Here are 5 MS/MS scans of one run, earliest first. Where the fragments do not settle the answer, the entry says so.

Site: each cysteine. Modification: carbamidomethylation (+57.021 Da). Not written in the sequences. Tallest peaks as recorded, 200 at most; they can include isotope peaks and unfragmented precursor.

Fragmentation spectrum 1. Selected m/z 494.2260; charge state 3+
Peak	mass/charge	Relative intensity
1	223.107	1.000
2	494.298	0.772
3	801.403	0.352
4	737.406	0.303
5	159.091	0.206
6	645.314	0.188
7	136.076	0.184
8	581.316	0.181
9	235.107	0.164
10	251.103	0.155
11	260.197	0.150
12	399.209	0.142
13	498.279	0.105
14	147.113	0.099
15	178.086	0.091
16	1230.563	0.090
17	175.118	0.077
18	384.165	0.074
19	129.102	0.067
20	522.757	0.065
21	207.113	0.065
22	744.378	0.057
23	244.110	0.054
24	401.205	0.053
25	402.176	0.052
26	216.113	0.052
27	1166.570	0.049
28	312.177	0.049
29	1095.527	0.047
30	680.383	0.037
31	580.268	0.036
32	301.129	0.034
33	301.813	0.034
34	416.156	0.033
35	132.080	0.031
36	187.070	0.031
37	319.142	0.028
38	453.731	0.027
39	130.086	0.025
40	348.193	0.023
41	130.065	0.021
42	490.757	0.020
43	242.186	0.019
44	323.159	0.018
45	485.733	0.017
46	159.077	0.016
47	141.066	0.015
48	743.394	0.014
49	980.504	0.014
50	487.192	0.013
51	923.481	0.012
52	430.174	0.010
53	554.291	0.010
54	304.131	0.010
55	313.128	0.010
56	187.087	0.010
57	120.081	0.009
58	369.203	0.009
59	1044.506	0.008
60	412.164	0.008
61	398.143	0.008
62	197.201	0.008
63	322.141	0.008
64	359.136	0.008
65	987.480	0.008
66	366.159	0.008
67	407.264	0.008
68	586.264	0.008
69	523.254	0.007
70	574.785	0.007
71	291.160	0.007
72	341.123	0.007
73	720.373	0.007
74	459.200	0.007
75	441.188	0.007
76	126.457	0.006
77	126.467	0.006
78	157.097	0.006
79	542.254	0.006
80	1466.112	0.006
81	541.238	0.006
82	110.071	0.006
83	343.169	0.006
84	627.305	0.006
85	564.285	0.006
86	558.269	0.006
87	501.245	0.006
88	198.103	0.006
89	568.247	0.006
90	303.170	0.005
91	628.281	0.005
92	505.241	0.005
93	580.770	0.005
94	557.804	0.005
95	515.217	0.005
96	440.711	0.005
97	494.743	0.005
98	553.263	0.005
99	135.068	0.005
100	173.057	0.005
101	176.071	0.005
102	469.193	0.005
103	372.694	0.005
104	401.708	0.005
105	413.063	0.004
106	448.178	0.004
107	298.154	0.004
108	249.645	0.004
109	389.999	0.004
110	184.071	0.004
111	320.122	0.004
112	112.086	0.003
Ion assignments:
mz,ion
110.071,immonium H
112.086,immonium R-NH3
129.102,internal GV-CO
136.076,immonium Y
157.097,internal GV
159.077,internal AD-CO
159.091,immonium W
173.057,internal DG
175.118,y1+
187.070,internal AD
207.113,internal YA-CO
216.113,internal GW-CO
223.107,a2+
235.107,internal YA
244.110,internal GW
249.645,y4++
251.103,b2+
291.160,y5-CH4SO++
301.129,internal GWG
304.131,b3-H2O+
312.177,y2+
322.141,b3+
323.159,y5++
359.136,internal DGW
369.203,y7-CH4SO++
372.694,y6++
399.209,y3+
401.205,y7++
401.708,y7++ 13C
416.156,internal DGWG
430.174,internal ADGW
485.733,y8-NH3++
490.757,y9-CH4SO++
498.279,y4+
522.757,y9++
523.254,y9++ 13C
580.268,y10++
580.770,y10++ 13C
581.316,y5-CH4SO+
627.305,y5-H2O+
628.281,y5-NH3+
645.314,y5+
680.383,y6-CH4SO+
737.406,y7-CH4SO+
744.378,y6+
801.403,y7+
923.481,y8-CH4SO+
980.504,y9-CH4SO+
987.480,y8+
1044.506,y9+
1095.527,y10-CH4SO+
1166.570,y11-CH4SO+
1230.563,y11+
Candidates:
1. SYADGWGVM(ox)VSHR, 99%
Formula: C64H93N19O20S | Neutral mass: 1479.656 Da | Peptide ends: one end was not made by the enzyme

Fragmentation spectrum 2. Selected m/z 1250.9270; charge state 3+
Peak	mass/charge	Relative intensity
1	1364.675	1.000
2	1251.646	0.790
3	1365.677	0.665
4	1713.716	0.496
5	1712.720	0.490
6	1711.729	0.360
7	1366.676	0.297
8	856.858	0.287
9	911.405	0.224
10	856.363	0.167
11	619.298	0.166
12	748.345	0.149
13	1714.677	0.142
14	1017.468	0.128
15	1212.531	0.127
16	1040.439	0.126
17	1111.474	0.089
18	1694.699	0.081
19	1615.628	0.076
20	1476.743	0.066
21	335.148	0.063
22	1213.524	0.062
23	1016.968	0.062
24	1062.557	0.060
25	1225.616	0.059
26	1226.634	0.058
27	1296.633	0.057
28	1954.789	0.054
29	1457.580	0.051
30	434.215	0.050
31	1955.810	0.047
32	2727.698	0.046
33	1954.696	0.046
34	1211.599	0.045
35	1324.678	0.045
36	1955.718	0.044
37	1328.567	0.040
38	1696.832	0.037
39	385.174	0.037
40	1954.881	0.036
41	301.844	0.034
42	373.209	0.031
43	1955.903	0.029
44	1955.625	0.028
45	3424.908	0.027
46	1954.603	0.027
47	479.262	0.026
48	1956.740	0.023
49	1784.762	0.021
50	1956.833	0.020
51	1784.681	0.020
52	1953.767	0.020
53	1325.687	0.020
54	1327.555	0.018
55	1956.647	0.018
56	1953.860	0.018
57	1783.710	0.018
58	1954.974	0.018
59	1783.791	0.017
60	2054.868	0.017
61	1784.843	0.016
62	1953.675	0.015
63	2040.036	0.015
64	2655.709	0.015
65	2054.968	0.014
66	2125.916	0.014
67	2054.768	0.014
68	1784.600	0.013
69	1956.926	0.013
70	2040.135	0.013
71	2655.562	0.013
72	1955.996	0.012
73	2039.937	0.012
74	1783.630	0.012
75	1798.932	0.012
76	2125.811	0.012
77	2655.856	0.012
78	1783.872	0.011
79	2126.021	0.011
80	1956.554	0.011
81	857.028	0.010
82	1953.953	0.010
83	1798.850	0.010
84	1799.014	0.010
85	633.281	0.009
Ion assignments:
mz,ion
335.148,y2+
373.209,internal STIA
434.215,y3+
619.298,y5+
748.345,y6+
856.363,y15++
856.858,y15++ 13C
911.405,y7+
1040.439,y8+
1062.557,b10+
1111.474,y9+
1212.531,y10+
1213.524,y10+ 13C
1225.616,b11+
1324.678,b12+
1325.687,b12+ 13C
1327.555,y11+
1328.567,y11+ 13C
1694.699,y15-NH3+
1711.729,y15+
1712.720,y15+ 13C
1713.716,y15+ 13C2
1954.789,y18+
Candidates:
1. AIKHPEADSLYVSTIAVGDAPGTEDTAEYEGQVCR as its M+1 isotope, 90%
Formula: C160H249N43O59S | Neutral mass: 3749.759 Da (M+1 peak)

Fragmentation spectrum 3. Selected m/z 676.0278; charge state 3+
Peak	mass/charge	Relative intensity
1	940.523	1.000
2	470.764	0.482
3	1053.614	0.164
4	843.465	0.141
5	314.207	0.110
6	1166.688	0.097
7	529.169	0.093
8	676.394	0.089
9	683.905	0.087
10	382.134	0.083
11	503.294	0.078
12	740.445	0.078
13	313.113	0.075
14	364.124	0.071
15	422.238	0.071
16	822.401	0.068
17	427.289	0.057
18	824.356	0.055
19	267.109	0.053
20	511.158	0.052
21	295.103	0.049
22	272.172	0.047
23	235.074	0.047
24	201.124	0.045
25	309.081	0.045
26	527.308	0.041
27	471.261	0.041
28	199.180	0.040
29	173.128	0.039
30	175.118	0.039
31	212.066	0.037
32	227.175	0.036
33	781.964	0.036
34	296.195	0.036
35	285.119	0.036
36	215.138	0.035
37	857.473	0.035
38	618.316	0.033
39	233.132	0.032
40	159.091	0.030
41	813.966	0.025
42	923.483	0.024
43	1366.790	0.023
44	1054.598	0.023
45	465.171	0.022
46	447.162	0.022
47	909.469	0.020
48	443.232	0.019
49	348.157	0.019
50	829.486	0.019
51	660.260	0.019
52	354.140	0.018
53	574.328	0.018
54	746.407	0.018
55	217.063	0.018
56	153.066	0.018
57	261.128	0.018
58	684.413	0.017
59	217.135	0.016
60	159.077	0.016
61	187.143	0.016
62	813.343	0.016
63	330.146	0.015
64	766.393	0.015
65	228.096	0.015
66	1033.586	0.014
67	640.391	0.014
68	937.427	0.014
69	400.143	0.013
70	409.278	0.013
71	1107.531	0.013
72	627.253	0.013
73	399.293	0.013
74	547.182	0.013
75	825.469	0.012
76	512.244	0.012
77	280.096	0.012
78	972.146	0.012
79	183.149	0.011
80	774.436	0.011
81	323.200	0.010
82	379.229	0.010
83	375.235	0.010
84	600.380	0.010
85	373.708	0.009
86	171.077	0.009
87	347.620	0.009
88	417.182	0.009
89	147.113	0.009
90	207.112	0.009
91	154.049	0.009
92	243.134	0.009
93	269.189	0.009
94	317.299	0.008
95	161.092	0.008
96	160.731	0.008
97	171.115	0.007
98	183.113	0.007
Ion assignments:
mz,ion
159.077,internal GT
173.128,internal IS-CO
175.118,y1+
183.113,internal IS-H2O
199.180,internal LI-CO
201.124,internal IS
212.066,b3+
217.063,internal SM(ox)-H2O
227.175,internal LI
233.132,internal M(ox)I-CO
235.074,internal SM(ox)
261.128,internal M(ox)I
285.119,a4+
295.103,b4-H2O+
296.195,internal ISL-H2O
313.113,b4+
314.207,internal ISL
330.146,internal SM(ox)I-H2O
348.157,internal SM(ox)I
373.708,y6++
375.235,y3+
382.134,b5-H2O+
400.143,b5+
422.238,y7++
427.289,internal ISLI
470.764,y8++
471.261,y8++ 13C
503.294,y4+
527.308,y9++
529.169,b6-H2O+
547.182,b6+
618.316,y5+
640.391,y11++
660.260,b7+
683.905,y12++
740.445,y13++
746.407,y6+
781.964,y14-CH4SO++
813.966,y14++
825.469,y7-H2O+
843.465,y7+
857.473,y15++
909.469,b10-CH4SO+
923.483,y8-NH3+
940.523,y8+
1053.614,y9+
1166.688,y10+
1366.790,y12+
Candidates:
1. GN(-nh3)GTSM(ox)ISLIIPPKDQISR, 70%
Neutral mass: 2025.062 Da

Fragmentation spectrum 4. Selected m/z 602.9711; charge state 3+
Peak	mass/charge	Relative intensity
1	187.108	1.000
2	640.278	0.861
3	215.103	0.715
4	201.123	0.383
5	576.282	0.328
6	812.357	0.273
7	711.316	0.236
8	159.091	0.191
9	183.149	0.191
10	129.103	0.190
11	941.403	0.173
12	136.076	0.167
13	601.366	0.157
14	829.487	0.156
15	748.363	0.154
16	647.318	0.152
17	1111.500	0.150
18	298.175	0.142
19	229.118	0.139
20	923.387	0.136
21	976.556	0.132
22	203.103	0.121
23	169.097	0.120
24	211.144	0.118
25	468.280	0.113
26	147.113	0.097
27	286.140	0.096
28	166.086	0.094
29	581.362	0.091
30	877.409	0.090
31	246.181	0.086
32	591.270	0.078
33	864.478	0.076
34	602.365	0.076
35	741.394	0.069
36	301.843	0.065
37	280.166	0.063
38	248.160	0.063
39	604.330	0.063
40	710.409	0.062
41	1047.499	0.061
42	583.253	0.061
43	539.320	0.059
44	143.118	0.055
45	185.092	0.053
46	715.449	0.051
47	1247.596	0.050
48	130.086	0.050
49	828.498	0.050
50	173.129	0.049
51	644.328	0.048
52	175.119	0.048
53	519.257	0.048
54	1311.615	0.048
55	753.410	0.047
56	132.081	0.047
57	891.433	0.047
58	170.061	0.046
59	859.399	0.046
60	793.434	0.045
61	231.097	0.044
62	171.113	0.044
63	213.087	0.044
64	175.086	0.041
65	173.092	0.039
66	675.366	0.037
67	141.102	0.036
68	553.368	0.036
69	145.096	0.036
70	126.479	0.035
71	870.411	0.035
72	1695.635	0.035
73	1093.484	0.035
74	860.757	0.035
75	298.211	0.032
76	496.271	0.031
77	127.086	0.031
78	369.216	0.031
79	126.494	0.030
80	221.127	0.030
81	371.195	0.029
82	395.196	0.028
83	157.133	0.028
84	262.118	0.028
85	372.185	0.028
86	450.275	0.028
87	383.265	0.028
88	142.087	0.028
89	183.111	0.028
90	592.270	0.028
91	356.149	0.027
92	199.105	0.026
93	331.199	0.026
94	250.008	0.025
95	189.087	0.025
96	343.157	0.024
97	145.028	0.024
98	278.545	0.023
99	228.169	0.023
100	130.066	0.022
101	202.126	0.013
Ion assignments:
mz,ion
129.103,y1-H2O+
130.086,y1-NH3+
141.102,internal AP-CO
143.118,internal VA-CO
145.096,internal TA-CO
147.113,y1+
169.097,internal AP
171.113,internal VA
173.092,internal TA
173.129,internal LS-CO
183.111,internal LS-H2O
183.149,internal PL-CO
187.108,a2+
201.123,internal LS
202.126,internal LS 13C
203.103,internal ET-CO
211.144,internal PL
213.087,internal ET-H2O
215.103,b2+
231.097,internal ET
248.160,y2+
280.166,internal PLS-H2O
286.140,b3+
298.175,internal PLS
331.199,y3-CH4SO+
395.196,y3+
468.280,a5+
496.271,b5+
519.257,y5-CH4SO+
576.282,y6-CH4SO+
581.362,internal PLSLGI
583.253,y5+
640.278,y6+
647.318,y13-H2O++
711.316,y7+
748.363,y8-CH4SO+
753.410,b8+
812.357,y8+
877.409,y9-CH4SO+
923.387,y9-H2O+
941.403,y9+
1093.484,y11-H2O+
1111.500,y11+
1311.615,y13+
Candidates:
1. DVAPLSLGIETAGGMM(ox)TK, 85%
2. DVAPLSLGIETAGGM(ox)MTK, 10%
Positional isomers that this scan does not fully resolve.
Formula: C76H131N19O27S2 | Neutral mass: 1805.891 Da | Peptide ends: one end was not made by the enzyme

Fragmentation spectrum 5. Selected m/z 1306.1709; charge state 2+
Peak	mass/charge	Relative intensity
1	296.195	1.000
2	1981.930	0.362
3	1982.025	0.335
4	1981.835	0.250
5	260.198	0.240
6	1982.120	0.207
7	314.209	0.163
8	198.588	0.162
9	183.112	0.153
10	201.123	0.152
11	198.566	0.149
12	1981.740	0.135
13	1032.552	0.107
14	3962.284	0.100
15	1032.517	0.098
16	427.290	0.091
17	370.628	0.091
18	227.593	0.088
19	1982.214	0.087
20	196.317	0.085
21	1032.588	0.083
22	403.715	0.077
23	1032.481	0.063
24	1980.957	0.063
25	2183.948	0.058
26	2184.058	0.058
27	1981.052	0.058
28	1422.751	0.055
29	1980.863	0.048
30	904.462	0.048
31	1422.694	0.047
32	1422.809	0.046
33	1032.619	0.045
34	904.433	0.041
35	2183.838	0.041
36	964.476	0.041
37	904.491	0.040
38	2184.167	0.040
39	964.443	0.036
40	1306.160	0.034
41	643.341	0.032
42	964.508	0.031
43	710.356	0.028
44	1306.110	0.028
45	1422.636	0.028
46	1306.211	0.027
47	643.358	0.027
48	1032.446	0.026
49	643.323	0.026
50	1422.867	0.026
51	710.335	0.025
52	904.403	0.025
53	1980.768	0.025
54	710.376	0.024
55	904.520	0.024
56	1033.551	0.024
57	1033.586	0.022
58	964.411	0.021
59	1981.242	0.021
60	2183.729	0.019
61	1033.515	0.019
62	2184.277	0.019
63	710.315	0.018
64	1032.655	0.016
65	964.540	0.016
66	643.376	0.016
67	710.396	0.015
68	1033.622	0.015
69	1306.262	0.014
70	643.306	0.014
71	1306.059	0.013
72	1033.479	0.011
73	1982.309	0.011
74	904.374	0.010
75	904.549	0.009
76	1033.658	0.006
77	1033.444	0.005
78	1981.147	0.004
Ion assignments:
mz,ion
183.112,b2-H2O+
201.123,b2+
260.198,y2+
296.195,b3-H2O+
314.209,b3+
427.290,b4+
904.462,y8+
1032.552,y9+
2184.058,y19+
Candidates:
1. VTILSDPNDYAEFLKELESGEIK as its M+1 isotope, 80%
Neutral mass: 2610.327 Da (M+1 peak)

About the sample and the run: organism=Sordaria macrospora. Digest: trypsin.